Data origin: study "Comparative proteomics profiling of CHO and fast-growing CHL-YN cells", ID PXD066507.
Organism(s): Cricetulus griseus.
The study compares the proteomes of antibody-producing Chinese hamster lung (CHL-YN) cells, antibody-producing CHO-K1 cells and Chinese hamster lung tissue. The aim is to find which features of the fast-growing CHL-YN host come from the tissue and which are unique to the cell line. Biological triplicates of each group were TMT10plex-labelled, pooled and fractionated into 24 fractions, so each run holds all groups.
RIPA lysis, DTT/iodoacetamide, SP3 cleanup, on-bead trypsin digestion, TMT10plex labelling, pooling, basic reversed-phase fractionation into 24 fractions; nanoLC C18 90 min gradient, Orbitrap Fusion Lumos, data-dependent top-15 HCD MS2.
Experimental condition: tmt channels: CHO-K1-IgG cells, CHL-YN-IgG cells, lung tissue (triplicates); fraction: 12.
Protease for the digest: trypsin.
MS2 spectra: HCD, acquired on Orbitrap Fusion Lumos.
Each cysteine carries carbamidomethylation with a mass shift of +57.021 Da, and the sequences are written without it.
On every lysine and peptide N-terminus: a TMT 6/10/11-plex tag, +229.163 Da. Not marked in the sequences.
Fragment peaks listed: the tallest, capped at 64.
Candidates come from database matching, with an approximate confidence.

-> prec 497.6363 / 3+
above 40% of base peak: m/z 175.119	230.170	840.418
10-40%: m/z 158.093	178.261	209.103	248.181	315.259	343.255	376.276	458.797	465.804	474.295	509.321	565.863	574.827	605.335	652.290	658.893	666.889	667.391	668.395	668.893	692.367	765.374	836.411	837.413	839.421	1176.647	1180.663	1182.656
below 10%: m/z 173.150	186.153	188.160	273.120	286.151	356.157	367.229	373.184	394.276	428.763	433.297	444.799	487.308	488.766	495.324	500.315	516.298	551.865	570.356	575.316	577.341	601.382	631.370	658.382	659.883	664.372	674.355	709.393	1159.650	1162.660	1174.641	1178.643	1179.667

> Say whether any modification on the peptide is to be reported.
Nope.

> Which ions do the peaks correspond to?
y1 +R = 175.119 | y5 = 575.316 | y8²⁺ +SKE = 574.827 | b1 +I = 343.255 | b3²⁺ +SK = 394.276 | b4²⁺ +E = 458.797 | b5²⁺ +T = 509.321 | b6²⁺ +L = 565.863 | b7²⁺ +A = 601.382 | b8²⁺ +D = 658.893 | y1-NH3 = 158.093 | y2-NH3 = 273.120 | b5-H2O²⁺ = 500.315 | a1 = 315.259 | tag ion = 230.170

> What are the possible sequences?
- ISKETLADR | very high

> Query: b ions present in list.
b1, b3, b4, b5, b6, b7 and b8.

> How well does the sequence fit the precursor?
The calculated m/z is 497.6363, so the error is +0.1 ppm.

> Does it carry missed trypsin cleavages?
The count is 1, after K3.

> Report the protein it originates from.
Heterogeneous nuclear ribonucleoprotein U-like protein 2 (Hnrnpul2, A0A8C2MC73), residues 387 to 395; number of other genes with the same peptide: 2.